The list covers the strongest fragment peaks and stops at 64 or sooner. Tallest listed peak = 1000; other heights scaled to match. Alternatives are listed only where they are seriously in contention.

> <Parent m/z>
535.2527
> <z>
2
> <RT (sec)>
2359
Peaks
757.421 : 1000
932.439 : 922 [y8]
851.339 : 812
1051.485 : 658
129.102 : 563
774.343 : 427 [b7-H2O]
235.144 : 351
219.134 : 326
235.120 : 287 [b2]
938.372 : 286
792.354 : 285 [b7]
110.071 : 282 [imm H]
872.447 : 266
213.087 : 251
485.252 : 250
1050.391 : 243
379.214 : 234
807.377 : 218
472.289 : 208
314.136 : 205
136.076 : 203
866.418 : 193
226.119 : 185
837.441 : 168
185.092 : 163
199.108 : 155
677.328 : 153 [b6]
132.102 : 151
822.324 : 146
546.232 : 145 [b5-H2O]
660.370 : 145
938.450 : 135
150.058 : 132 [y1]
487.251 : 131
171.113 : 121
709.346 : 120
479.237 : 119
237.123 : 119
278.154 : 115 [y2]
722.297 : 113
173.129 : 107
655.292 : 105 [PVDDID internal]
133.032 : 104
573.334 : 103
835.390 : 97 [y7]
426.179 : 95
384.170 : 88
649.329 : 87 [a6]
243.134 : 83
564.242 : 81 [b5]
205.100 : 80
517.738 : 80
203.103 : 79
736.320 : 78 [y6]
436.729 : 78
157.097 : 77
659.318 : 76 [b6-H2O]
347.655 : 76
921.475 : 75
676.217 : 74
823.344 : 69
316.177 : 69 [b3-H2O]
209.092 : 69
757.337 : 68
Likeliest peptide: HPVDDIDKM 99%
Molecular formula: C45H72N12O16S
Theoretical neutral mass: 1068.4910 Da
Mass error: -0.1 ppm
Backbone bonds with an ion: 7 of 8
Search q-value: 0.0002
Source protein: Bridge-like lipid transfer protein family member 2 (BLTP2, Q14667)
Residues: 2097-2105
Species: Homo sapiens
Neutral mass: 1068.491 Da
Order not shown by the fragments: none
Another precursor seems to contribute: TPDPSTPSRL (2+, m/z 535.78): 132.10 y1; 199.11 b2; 314.14 b3; 472.29 y4; 573.33 y5; 660.37 y6; 757.42 y7; 872.45 y8

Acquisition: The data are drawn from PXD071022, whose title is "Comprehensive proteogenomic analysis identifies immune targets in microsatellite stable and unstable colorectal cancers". This sample is of Homo sapiens origin. Was there a digestion step? No, the peptides were measured without protease treatment. Tandem mass spectra were obtained on Orbitrap Ascend.